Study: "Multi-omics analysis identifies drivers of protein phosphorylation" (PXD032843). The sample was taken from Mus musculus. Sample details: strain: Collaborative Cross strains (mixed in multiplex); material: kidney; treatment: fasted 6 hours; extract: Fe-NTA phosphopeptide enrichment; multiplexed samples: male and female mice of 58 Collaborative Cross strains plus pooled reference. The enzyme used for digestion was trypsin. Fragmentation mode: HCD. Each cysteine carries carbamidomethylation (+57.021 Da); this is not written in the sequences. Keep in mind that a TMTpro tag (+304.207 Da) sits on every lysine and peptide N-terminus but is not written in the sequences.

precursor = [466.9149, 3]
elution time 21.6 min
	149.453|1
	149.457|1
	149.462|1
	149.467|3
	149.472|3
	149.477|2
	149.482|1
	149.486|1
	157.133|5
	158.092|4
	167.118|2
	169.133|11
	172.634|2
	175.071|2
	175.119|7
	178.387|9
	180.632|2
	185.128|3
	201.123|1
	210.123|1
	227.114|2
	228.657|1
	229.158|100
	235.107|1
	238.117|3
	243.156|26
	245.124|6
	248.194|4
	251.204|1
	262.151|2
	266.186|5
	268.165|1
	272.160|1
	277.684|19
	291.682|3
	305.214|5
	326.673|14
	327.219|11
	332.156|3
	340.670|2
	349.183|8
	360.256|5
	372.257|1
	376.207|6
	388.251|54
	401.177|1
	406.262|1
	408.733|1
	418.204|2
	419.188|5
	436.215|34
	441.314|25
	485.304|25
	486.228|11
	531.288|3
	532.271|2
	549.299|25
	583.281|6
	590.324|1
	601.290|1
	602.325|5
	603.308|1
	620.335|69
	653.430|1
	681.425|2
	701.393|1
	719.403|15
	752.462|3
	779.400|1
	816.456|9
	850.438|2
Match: T[Phospho]PPVALSSSR
Reliability: near certain
Monoisotopic mass: 1397.7240 Da
Precursor error: -0.8 ppm
Intensity explained: 45%
Cleavages seen: 9 of 9
Protein match: Serine/arginine repetitive matrix protein 2 (Srrm2, Q8BTI8)
Protein positions: 2056-2065
Measured neutral mass: 1397.723 Da
Order not shown by the fragments: none
Ion assignments: 157.133: int. AL-CO | 158.092: y1-NH3 | 175.071: int. SS | 175.119: y1 | 185.128: int. AL | 201.123: int. LS | 245.124: y2-NH3 | 262.151: y2 | 268.165: int. PVA | 272.160: int. ALS | 305.214: whole tag | 332.156: y3-NH3 | 349.183: y3 | 408.733: y8 2+ | 418.204: y4-H2O | 419.188: y4-NH3 | 436.215: y4 | 485.304: b2-H3PO4 | 486.228: b1 | 531.288: y5-H2O | 532.271: y5-NH3 | 549.299: y5 | 583.281: b2 | 602.325: y6-H2O | 603.308: y6-NH3 | 620.335: y6 | 681.425: b4-H3PO4 | 701.393: y7-H2O | 719.403: y7 | 752.462: b5-H3PO4 | 779.400: b4 | 816.456: y8 | 850.438: b5